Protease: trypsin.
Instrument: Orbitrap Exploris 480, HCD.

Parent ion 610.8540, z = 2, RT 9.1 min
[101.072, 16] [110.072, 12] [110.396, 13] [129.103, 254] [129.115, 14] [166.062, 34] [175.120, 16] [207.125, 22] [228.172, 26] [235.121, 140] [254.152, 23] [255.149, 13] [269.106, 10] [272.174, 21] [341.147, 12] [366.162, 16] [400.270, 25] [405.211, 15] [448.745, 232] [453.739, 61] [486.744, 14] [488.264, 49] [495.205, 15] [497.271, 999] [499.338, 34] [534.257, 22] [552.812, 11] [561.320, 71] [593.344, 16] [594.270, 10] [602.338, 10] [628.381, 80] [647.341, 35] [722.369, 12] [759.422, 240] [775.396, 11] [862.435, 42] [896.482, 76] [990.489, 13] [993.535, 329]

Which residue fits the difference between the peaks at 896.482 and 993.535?
Gap: 97.053 | Match: proline (P) | Residue mass: 97.053

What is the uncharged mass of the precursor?
1219.693 Da, the result of (m/z minus 1.00728) times 2.

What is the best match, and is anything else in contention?
VKPHMEVKPR - near certain

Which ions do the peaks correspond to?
[(110.072, "Imm-H"), (129.115, "Imm-R"), (175.120, "y1"), (207.125, "int. PH-CO"), (228.172, "b2"), (235.121, "int. PH"), (255.149, "y2-NH3"), (269.106, "int. HM"), (272.174, "y2"), (366.162, "int. PHM"), (400.270, "y3"), (448.745, "y7++"), (488.264, "y8-H2O++"), (495.205, "int. PHME"), (497.271, "y8++"), (499.338, "y4"), (561.320, "y9++"), (594.270, "int. PHMEV"), (602.338, "parent-NH3++"), (628.381, "y5"), (722.369, "b6"), (759.422, "y6"), (896.482, "y7"), (993.535, "y8")]